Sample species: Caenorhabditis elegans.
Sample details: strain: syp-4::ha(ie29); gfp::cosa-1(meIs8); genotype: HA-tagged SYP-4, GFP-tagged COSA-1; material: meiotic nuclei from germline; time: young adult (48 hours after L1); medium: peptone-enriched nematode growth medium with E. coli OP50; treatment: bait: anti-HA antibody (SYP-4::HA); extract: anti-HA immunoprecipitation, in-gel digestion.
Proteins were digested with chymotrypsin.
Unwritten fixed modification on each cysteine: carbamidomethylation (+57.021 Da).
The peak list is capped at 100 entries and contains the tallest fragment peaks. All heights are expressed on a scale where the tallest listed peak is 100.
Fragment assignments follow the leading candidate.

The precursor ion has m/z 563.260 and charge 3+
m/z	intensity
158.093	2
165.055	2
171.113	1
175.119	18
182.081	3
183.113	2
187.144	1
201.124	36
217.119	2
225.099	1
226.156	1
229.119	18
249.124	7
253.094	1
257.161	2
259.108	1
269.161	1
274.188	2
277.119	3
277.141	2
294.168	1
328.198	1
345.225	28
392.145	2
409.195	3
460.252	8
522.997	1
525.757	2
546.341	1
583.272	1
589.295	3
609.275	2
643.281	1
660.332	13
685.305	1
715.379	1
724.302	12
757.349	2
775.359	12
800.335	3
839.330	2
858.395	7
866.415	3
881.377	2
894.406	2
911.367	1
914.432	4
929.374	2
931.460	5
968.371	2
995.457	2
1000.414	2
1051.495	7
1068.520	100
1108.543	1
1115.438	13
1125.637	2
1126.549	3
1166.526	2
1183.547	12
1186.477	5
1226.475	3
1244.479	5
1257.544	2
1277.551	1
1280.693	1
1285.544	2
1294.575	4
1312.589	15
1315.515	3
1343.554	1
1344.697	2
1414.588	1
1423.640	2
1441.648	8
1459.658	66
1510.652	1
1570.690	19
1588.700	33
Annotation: 1068.52 is y(9) | 1459.66 is y(12) | 201.12 is a(2) | 1588.70 is y(13) | 345.23 is y(3) | 1570.69 is y(13)-H2O | 175.12 is y(1) | 229.12 is b(2) | 1312.59 is y(11) | 660.33 is y(6) | 775.36 is y(7) | 1183.55 is y(10) | 460.25 is y(4) | 1441.65 is y(12)-H2O | 1051.50 is y(9)-NH3 | 249.12 is int EF-CO | 931.46 is y(8) | 1294.58 is y(11)-H2O | 914.43 is y(8)-NH3 | 409.20 is int DHR | 277.12 is int EF | 589.30 is y(5) | 1166.53 is y(10)-NH3 | 257.16 is y(2)-NH3 | 158.09 is y(1)-NH3 | 757.35 is y(7)-H2O | 274.19 is y(2) | 525.76 is y(9)-H2O²⁺ | 392.15 is int FED | 328.20 is y(3)-NH3 | 294.17 is int HR | 225.10 is int DH-CO | 1414.59 is b(12) | 253.09 is int DH | 259.11 is int EF-H2O | 583.27 is y(10)-H2O²⁺ | 1343.55 is b(11) | 171.11 is int AV
Assignment: VEFEDHRDAEDAVR (almost certain, 99%)
Mods: none
Formula: C70H106N22O27
Bonds covered: 13 of 13
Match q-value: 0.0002
From protein: Probable splicing factor, arginine/serine-rich 3 (rsp-3, Q9NEW6)
Species: Caenorhabditis elegans
Cleavage: one end was not made by the enzyme
Order taken from the database: none